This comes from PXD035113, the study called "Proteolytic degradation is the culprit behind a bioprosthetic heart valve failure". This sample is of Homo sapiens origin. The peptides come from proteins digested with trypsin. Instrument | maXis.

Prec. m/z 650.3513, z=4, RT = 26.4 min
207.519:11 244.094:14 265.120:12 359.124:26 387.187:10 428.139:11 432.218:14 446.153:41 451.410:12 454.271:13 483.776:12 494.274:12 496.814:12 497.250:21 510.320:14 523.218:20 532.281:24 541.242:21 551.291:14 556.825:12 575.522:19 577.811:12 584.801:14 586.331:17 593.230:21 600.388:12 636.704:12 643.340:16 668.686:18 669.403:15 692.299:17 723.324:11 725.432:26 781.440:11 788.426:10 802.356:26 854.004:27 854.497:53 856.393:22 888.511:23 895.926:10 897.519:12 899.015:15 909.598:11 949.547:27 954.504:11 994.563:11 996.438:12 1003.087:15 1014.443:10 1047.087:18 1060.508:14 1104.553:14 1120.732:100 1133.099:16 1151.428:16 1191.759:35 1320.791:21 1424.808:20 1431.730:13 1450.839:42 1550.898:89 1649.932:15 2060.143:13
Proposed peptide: VFSN[Deamidated]GADLSGVTEEAPLKLSKAVHK 90%
Molecular formula: C115H188N30O38
Calculated mass: 2597.3701 Da
Matched intensity: 38%
Cleavages seen: 13 of 24
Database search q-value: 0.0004
Protein: Alpha-1-antitrypsin (SERPINA1, P01009)
Location: 335-359
Taxon: Homo sapiens
Observed mass: 2597.376 Da
Fragment assignments:
207.519 11 unassigned
244.094 14 internal-N[Deamidated]GA
265.120 12 unassigned
359.124 26 internal-N[Deamidated]GAD
387.187 10 internal-ADLS
428.139 11 unassigned
432.218 14 unassigned
446.153 41 unassigned
451.410 12 unassigned
454.271 13 y4+
483.776 12 unassigned
494.274 12 unassigned
496.814 12 unassigned
497.250 21 unassigned
510.320 14 unassigned
523.218 20 unassigned
532.281 24 unassigned
541.242 21 unassigned
551.291 14 unassigned
556.825 12 unassigned
575.522 19 unassigned
577.811 12 unassigned
584.801 14 unassigned
586.331 17 unassigned
593.230 21 unassigned
600.388 12 unassigned
636.704 12 unassigned
643.340 16 unassigned
668.686 18 unassigned
669.403 15 y6+
692.299 17 b7+
723.324 11 unassigned
725.432 26 y13++
781.440 11 unassigned
788.426 10 unassigned
802.356 26 unassigned
854.004 27 y16++
854.497 53 unassigned
856.393 22 unassigned
888.511 23 y17-H2O++
895.926 10 unassigned
897.519 12 y17++
899.015 15 unassigned
909.598 11 unassigned
949.547 27 unassigned
954.504 11 unassigned
994.563 11 unassigned
996.438 12 unassigned
1003.087 15 unassigned
1014.443 10 unassigned
1047.087 18 y20++
1060.508 14 unassigned
1104.553 14 unassigned
1120.732 100 y10+
1133.099 16 y22++
1151.428 16 unassigned
1191.759 35 y11+
1320.791 21 y12+
1424.808 20 unassigned
1431.730 13 unassigned
1450.839 42 unassigned
1550.898 89 y14+
1649.932 15 y15+
2060.143 13 unassigned